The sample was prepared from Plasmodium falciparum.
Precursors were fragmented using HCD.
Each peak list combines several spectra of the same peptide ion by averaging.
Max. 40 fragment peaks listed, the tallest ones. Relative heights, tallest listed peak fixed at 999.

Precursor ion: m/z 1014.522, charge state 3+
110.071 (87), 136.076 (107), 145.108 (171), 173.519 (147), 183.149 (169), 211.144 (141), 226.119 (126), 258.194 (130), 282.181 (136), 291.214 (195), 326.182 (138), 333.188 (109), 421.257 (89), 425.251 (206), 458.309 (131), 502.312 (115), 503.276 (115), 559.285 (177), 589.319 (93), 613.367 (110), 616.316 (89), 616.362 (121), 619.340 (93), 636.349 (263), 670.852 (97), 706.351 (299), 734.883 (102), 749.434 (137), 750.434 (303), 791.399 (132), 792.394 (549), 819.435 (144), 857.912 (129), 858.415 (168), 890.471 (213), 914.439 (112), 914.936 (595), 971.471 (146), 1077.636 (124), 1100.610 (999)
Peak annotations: immonium Y (136.076), cleaved tag (145.108), internal-IP-CO (183.149), internal-IP (211.144), b1 (258.194), internal-PLA (282.181), y3 (333.188), b3 (503.276), y5 (559.285), b7++ (589.319), b4 (616.362), b8++ (670.852), y6 (706.351), b9++ (734.883), b10++ (792.394), y7 (819.435), b11++ (857.912), b11++ 13C (858.415), y8 (890.471), b12++ (914.936), b13++ (971.471), y10 (1100.610)
Possible sequences:
* (itraq4)-IMNIC(cam)K(itraq4)EYQDMNIPLAIFPEGTR (confidence 0.99)
Elemental formula: C129[13C]6H217N33[15N]2O38S3
Calculated mass: 3040.5428 Da